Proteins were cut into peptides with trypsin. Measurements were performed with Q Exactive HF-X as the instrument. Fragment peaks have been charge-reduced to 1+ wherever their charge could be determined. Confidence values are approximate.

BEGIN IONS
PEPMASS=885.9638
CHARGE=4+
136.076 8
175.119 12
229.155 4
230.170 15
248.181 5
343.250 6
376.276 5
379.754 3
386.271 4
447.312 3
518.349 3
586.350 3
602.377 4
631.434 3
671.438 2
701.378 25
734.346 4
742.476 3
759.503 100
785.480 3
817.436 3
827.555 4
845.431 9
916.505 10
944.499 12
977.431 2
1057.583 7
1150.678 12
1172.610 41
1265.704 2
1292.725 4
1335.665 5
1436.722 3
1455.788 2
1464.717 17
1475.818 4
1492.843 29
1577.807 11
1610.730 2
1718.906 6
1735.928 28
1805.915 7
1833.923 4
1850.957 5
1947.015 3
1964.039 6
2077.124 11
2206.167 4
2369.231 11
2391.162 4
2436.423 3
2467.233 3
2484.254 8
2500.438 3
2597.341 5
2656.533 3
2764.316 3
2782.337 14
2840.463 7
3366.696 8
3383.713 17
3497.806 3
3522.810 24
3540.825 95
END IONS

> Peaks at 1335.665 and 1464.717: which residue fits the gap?
With a residue mass of 129.043, glutamate (E) matches the gap of 129.052.

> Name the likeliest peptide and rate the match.
1) (tmt)-RAEDGSVIDYELIDQDARDLYDAGVK(tmt)R | almost certain

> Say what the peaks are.
  759.503 y5
  3540.825 parent
  1172.610 b9
  1492.843 y11
  1735.928 y13
  701.378 b4
  1464.717 b11
  230.170 cleaved tag
  2782.337 b22
  175.119 y1
  944.499 b7
  1150.678 y8
  2369.231 y18
  1577.807 b12
  2077.124 y16
  916.505 a7
  845.431 b6
  3366.696 b26
  136.076 Imm-Y
  2484.254 y19
  1805.915 b14
  1057.583 b8
  2840.463 y23
  1964.039 y15
  1718.906 y13-NH3
  1850.957 y14
  1335.665 b10
  2597.341 y20
  2206.167 y17
  1833.923 y14-NH3
  229.155 b2++
  1475.818 y11-NH3
  386.271 b1
  2391.162 b19
  2764.316 b22-H2O
  1947.015 y15-NH3
  742.476 y5-NH3
  1436.722 a11
  586.350 b3
  2467.233 y19-NH3
  817.436 a6
  1265.704 y9
  671.438 y4-NH3